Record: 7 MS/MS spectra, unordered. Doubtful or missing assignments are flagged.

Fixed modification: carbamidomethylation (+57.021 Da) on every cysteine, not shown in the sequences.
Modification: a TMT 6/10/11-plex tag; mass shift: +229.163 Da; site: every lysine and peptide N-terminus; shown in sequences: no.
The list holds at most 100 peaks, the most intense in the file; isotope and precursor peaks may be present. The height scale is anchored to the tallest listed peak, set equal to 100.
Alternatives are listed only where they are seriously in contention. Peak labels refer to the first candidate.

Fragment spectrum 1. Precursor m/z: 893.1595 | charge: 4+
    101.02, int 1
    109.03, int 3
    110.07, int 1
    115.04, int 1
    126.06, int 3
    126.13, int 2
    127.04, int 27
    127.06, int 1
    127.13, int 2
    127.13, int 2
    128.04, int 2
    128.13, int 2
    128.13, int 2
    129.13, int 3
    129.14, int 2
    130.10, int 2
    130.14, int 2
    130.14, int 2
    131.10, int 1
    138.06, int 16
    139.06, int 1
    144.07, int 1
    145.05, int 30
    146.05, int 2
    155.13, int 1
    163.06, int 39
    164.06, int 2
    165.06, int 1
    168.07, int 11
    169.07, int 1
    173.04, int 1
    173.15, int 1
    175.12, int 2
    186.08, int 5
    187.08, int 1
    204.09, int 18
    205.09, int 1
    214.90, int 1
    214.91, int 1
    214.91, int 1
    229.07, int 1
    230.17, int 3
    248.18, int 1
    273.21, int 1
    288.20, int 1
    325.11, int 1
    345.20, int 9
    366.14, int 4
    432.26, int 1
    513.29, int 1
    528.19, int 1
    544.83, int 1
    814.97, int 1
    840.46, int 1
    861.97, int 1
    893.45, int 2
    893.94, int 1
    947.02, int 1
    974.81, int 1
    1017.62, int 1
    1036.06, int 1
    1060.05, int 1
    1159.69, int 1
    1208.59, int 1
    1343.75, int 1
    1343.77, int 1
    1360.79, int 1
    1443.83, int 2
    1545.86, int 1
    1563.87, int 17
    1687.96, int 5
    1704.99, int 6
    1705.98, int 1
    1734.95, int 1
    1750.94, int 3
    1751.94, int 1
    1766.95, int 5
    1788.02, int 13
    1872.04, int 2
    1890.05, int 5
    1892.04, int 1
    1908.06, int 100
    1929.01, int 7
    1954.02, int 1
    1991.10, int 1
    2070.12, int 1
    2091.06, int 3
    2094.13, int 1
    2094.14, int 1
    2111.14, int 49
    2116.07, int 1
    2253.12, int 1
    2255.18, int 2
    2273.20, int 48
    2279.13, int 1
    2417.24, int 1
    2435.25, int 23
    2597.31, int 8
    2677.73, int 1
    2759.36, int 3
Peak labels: none
Ranked matches: none found

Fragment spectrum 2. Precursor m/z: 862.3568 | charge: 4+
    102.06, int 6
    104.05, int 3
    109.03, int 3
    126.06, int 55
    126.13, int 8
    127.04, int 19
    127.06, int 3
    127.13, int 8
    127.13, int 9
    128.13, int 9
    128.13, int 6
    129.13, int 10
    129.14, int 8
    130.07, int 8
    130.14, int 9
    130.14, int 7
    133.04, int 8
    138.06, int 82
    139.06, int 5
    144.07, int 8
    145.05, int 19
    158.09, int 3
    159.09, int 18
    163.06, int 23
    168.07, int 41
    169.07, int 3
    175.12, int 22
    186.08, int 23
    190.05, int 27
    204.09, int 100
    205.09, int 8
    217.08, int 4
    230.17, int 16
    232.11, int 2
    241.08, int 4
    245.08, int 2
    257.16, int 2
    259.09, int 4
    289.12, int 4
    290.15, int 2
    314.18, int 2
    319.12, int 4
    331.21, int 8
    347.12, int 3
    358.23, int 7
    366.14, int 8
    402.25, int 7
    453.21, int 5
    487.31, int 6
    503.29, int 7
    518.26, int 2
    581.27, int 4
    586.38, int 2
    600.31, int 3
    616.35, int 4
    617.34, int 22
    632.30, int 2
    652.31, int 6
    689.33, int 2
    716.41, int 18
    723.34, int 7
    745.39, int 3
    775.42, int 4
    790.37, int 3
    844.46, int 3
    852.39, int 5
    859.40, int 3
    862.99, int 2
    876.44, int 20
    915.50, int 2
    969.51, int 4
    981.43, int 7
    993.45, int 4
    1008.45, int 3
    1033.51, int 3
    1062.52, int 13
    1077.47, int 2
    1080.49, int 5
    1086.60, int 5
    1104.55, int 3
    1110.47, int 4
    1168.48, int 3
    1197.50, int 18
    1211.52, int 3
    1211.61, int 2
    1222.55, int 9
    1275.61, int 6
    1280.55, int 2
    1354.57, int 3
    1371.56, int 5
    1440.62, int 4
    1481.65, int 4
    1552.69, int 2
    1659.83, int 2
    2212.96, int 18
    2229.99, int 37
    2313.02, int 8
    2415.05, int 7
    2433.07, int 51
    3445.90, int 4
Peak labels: HexNAc 204.09, HexNAc fragment 138.06, Y1 2433.07, HexNAc-2H2O 168.07, Y0 2229.99, HexNAc-H2O 186.08, y6 617.34, y1 175.12, y8 876.44, y7 716.41, immonium W 159.09, tag ion 230.17, y9 1062.52, tag reporter 129.13, tag reporter 128.13, y10 1222.55, tag reporter 127.13, tag reporter 130.14, HexNAc fragment 144.07, HexHexNAc 366.14, immonium C(cam) 133.04, HexNAc iso1 205.09, tag reporter 129.14, tag reporter 127.13, tag reporter 126.13, y3 331.21, y5 503.29, tag reporter 130.14, y4 402.25, b1 358.23, tag reporter 128.13, HexNAc fragment iso1 139.06, y12 1440.62, internal CW-28 319.12, immonium M 104.05, b7 1008.45, b8 1168.48, internal CW 347.12, HexNAc-2H2O iso1 169.07, b6-18 859.40, y6-17 600.31, b5 790.37, y1-17 158.09, b2 518.26, b3 632.30, y3-17 314.18, y2-17 257.16, b4 689.33
Ranked matches:
1) QCNGTSMCWCVNTAGVR plus an N-glycan near 1216 Da; its composition is open	90%

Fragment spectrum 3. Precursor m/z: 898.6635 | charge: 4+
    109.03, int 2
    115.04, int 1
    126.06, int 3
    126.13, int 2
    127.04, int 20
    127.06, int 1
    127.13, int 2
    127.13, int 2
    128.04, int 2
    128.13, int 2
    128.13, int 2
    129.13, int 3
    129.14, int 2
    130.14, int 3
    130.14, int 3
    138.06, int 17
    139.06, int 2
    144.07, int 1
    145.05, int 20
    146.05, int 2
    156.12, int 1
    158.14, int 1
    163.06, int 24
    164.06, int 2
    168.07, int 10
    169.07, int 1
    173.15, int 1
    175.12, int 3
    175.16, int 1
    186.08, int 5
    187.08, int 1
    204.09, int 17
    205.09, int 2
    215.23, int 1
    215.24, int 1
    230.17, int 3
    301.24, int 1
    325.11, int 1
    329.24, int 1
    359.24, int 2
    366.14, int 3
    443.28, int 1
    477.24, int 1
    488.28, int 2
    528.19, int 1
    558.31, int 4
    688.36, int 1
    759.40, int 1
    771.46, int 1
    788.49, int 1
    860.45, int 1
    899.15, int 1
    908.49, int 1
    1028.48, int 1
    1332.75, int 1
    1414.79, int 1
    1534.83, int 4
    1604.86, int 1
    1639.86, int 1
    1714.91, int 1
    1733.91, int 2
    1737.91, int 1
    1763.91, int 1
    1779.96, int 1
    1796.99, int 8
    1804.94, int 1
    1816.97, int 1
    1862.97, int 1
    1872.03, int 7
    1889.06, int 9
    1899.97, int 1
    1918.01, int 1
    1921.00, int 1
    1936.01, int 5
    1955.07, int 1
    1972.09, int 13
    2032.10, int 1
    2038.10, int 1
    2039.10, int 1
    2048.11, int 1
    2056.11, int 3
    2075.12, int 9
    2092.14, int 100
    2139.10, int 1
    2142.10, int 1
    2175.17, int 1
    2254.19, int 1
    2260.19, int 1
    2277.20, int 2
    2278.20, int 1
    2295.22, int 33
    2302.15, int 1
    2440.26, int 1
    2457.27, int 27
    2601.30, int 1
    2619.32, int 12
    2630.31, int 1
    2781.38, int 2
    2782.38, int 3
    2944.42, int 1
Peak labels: Y1 2092.14, Y2 2295.22, Y3 2457.27, HexNAc fragment 138.06, HexNAc 204.09, Y4 2619.32, HexNAc-2H2O 168.07, Y0 1889.06, HexNAc-H2O 186.08, b3 558.31, y1 175.12, tag reporter 129.13, tag reporter 130.14, HexHexNAc 366.14, tag ion 230.17, Y5 iso1 2782.38, tag reporter 130.14, tag reporter 127.13, tag reporter 129.14, tag reporter 128.13, y3 359.24, Y5 2781.38, tag reporter 126.13, tag reporter 127.13, tag reporter 128.13, HexNAc iso1 205.09, HexNAc fragment iso1 139.06, y4 488.28, b1 329.24, HexNAc fragment 144.07, HexNAc-2H2O iso1 169.07, HexNAc-H2O iso1 187.08
Ranked matches:
1) VNDN[+1702.5813]KTAAEEALR	90%
Source protein: Laminin subunit gamma-1 (LAMC1, P11047)

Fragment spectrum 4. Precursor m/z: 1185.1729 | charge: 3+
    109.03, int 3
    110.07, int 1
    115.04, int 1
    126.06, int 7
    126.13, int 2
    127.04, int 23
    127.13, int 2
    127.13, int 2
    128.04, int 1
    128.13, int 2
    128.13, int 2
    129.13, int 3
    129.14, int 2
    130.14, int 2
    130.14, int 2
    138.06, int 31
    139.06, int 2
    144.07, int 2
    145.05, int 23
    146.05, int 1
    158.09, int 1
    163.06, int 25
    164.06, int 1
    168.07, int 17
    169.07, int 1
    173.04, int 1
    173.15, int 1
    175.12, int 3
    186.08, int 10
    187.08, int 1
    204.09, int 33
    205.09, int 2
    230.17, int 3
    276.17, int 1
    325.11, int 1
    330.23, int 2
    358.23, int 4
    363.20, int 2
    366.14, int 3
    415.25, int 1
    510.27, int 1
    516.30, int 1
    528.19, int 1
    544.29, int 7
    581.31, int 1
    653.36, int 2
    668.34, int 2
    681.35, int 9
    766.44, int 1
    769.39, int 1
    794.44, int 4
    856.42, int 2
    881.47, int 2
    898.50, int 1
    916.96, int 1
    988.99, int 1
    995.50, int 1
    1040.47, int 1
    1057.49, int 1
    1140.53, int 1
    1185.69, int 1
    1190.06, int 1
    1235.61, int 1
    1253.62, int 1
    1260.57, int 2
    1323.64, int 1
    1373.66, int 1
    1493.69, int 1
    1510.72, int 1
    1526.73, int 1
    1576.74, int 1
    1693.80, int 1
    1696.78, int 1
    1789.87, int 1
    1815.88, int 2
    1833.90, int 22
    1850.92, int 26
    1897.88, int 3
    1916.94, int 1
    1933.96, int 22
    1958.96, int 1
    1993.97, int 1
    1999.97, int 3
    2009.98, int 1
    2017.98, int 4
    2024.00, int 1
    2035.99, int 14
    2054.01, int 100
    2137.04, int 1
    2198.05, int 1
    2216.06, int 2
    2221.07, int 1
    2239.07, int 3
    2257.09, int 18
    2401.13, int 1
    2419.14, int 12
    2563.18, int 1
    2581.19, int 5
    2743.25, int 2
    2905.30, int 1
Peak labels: Y1 2054.01, HexNAc 204.09, HexNAc fragment 138.06, Y0 1850.92, Y2 2257.09, HexNAc-2H2O 168.07, Y3 2419.14, HexNAc-H2O 186.08, b4 681.35, b3 544.29, Y4 2581.19, b5 794.44, b1 358.23, HexHexNAc 366.14, tag ion 230.17, tag reporter 129.13, y1 175.12, Y5 2743.25, HexNAc iso1 205.09, HexNAc fragment 144.07, tag reporter 129.14, tag reporter 127.13, tag reporter 126.13, a4 653.36, y8 856.42, tag reporter 130.14, tag reporter 130.14, HexNAc fragment iso1 139.06, tag reporter 127.13, y6 668.34, a1 330.23, tag reporter 128.13, b6 881.47, tag reporter 128.13, y3 363.20, y4 510.27, y7 769.39, HexNAc-2H2O iso1 169.07, a3 516.30, b2 415.25, y5 581.31, a5 766.44, HexNAc-H2O iso1 187.08
Ranked matches:
1) QGEHLSN[+1702.5813]STSAFSTR	90%
Source protein: Peroxidasin homolog (PXDN, Q92626)

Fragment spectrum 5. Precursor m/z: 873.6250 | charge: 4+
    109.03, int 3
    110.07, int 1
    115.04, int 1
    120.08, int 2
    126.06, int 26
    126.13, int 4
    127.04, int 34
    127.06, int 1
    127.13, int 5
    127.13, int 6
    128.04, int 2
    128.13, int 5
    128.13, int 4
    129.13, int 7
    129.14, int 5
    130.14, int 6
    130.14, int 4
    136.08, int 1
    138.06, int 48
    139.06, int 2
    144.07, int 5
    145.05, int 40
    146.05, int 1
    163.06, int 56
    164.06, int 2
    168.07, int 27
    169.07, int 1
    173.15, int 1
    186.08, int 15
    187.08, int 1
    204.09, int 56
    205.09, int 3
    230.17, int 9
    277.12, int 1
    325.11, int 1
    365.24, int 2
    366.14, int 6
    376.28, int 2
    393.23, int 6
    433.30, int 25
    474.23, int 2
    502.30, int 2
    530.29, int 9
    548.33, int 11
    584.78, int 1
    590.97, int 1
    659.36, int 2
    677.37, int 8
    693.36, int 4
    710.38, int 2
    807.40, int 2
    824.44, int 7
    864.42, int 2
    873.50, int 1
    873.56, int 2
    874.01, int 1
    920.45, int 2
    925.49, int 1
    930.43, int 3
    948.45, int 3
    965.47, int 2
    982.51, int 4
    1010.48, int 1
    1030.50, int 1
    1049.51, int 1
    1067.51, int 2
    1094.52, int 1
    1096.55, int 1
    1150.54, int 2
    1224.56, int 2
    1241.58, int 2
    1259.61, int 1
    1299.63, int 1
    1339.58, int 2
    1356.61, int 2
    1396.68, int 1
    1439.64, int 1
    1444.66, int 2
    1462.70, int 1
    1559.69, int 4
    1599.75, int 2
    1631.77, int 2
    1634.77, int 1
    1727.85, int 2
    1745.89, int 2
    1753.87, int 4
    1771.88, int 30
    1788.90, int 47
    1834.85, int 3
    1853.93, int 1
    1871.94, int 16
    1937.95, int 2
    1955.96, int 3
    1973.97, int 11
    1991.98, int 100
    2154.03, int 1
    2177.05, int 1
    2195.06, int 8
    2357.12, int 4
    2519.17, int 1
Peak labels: Y1 1991.98, HexNAc 204.09, HexNAc fragment 138.06, Y0 1788.90, HexNAc-2H2O 168.07, y2 433.30, HexNAc-H2O 186.08, y3 548.33, b2 530.29, tag ion 230.17, Y2 2195.06, y4 677.37, y5 824.44, tag reporter 129.13, HexHexNAc 366.14, tag reporter 127.13, b1 393.23, tag reporter 130.14, tag reporter 129.14, tag reporter 128.13, tag reporter 127.13, HexNAc fragment 144.07, tag reporter 126.13, Y3 2357.12, tag reporter 130.14, b3 693.36, tag reporter 128.13, y7 982.51, HexNAc iso1 205.09, b6-17 948.45, b4 807.40, b8 1241.58, b6-18(2+) 474.23, y1 376.28, b9 1356.61, b6 965.47, HexNAc fragment iso1 139.06, b8-17 1224.56, b9-17 1339.58, immonium F 120.08, b5 864.42, y4-18 659.36, a1 365.24, a2 502.30, y6 925.49, HexNAc-2H2O iso1 169.07, immonium Y 136.08, y10 1396.68, Y4 2519.17, HexNAc-H2O iso1 187.08, internal FE 277.12
Ranked matches:
1) YHYN[+1702.5813]GTFEDGK	90%
Source protein: Peptidyl-prolyl cis-trans isomerase FKBP10 (FKBP10, Q96AY3)

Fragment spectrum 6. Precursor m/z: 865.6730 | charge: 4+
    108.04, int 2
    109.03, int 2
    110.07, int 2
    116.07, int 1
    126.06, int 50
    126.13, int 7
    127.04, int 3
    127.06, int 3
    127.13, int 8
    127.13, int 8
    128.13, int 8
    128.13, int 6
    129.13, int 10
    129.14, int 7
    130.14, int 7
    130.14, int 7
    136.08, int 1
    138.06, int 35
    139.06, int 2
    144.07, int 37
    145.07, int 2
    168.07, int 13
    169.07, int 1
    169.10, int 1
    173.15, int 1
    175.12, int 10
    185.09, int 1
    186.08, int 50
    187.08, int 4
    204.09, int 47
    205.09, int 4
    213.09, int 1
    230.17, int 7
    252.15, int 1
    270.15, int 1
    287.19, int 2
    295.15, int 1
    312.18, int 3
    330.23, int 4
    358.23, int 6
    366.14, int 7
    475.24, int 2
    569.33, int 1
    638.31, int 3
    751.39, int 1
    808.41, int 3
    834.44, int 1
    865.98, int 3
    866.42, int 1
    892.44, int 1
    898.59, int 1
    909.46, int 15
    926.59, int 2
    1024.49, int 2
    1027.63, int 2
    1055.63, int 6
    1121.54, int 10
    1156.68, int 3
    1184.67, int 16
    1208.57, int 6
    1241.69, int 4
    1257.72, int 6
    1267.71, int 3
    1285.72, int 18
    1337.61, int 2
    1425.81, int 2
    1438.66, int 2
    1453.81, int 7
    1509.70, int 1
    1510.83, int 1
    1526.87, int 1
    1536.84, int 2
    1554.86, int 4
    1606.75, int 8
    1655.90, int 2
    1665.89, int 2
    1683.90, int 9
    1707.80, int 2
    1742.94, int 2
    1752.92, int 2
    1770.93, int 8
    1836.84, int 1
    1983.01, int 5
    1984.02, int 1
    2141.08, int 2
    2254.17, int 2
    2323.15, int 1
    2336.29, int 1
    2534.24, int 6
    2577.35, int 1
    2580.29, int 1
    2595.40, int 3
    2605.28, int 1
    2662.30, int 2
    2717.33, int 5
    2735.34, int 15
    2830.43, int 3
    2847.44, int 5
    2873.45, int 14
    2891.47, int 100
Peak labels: Y0 2891.47, HexNAc-H2O 186.08, HexNAc 204.09, HexNAc fragment 144.07, HexNAc fragment 138.06, b8 1285.72, b7 1184.67, y7 909.46, HexNAc-2H2O 168.07, y9 1121.54, y1 175.12, tag reporter 129.13, b12 1683.90, tag reporter 127.13, y14 1606.75, tag reporter 127.13, tag reporter 128.13, b13 1770.93, tag reporter 130.14, tag ion 230.17, tag reporter 129.14, tag reporter 126.13, tag reporter 130.14, HexHexNAc 366.14, b10 1453.81, y10 1208.57, a8 1257.72, b2 358.23, tag reporter 128.13, b6 1055.63, y20 2534.24, b15 1983.01, HexNAc-H2O iso1 187.08, HexNAc iso1 205.09, b11 1554.86, a2 330.23, y6 808.41, a7 1156.68, y4 638.31, b8-18 1267.71, y2 312.18, b1 287.19, b12-18 1665.89, HexNAc fragment iso1 139.06, y3 475.24, y11 1337.61, HexNAc fragment iso1 145.07, b5 926.59, b11-18 1536.84, immonium H 110.07, y12 1438.66, b13-18 1752.92, y15 1707.80, a10 1425.81, b17 2141.08, b18 2254.17, y8 1024.49, a6 1027.63, a12 1655.90, a13 1742.94, y2-17 295.15, internal PD 213.09, y21 2605.28, a5 898.59, HexNAc-2H2O iso1 169.07, a11 1526.87, internal AP 169.10, b15 iso1 1984.02, internal TPA 270.15, internal SP 185.09
Ranked matches:
1) GAPNKEETPATESPDTGLYYHR with O-linked sugar of composition HexNAc2Hex1 (+568.212 Da) (unlocalised)	90%

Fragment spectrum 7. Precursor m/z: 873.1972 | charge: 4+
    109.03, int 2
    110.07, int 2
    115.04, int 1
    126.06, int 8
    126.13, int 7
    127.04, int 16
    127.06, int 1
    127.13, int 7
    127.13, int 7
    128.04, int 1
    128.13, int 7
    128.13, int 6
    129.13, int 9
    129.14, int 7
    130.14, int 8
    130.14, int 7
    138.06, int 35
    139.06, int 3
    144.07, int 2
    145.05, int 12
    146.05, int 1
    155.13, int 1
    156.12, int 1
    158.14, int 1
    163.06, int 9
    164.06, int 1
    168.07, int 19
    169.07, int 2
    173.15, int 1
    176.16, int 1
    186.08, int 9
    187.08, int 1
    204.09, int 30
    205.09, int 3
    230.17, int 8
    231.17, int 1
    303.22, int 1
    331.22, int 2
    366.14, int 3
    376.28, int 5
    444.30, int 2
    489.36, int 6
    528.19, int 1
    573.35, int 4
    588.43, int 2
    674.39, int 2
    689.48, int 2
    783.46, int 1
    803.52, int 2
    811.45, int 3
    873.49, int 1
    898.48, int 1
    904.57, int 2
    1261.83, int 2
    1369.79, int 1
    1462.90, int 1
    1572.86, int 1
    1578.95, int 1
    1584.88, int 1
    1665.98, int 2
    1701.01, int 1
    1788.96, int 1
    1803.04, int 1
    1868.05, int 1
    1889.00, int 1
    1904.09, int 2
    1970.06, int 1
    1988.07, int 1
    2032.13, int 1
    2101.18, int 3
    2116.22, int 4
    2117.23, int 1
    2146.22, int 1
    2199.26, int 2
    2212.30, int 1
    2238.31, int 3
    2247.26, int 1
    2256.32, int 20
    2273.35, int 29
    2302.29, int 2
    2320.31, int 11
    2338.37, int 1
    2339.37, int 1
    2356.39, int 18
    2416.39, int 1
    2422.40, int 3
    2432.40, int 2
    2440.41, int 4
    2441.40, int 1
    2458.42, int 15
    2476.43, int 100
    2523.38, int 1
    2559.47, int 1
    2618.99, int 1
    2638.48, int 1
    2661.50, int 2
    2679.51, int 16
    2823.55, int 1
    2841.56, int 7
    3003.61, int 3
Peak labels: Y1 2476.43, HexNAc fragment 138.06, HexNAc 204.09, Y0 2273.35, HexNAc-2H2O 168.07, Y2 2679.51, HexNAc-H2O 186.08, tag reporter 129.13, tag reporter 130.14, tag ion 230.17, Y3 2841.56, tag reporter 129.14, tag reporter 127.13, tag reporter 130.14, tag reporter 127.13, tag reporter 128.13, tag reporter 126.13, tag reporter 128.13, y2 489.36, y1 376.28, b3 573.35, HexNAc fragment iso1 139.06, HexHexNAc 366.14, HexNAc iso1 205.09, Y4 3003.61, b5 811.45, b1 331.22, HexNAc fragment 144.07, b4 674.39, immonium H 110.07, y3 588.43, y6 904.57, b2 444.30, HexNAc-2H2O iso1 169.07, y7 1261.83, y4 689.48, y5 803.52, b6 898.48, a5 783.46, HexNAc-H2O iso1 187.08, tag ion iso1 231.17
Ranked matches:
1) TLETHSN[+1216.4229]KTNTVLK	90%
Source protein: Sortilin-related receptor (SORL1, Q92673)

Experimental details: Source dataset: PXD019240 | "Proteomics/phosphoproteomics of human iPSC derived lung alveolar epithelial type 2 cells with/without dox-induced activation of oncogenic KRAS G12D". Taxon: Homo sapiens. Digestion protease: trypsin. Data acquired on Q Exactive HF-X. Fragments with a clear isotope pattern were recalculated as singly charged ions.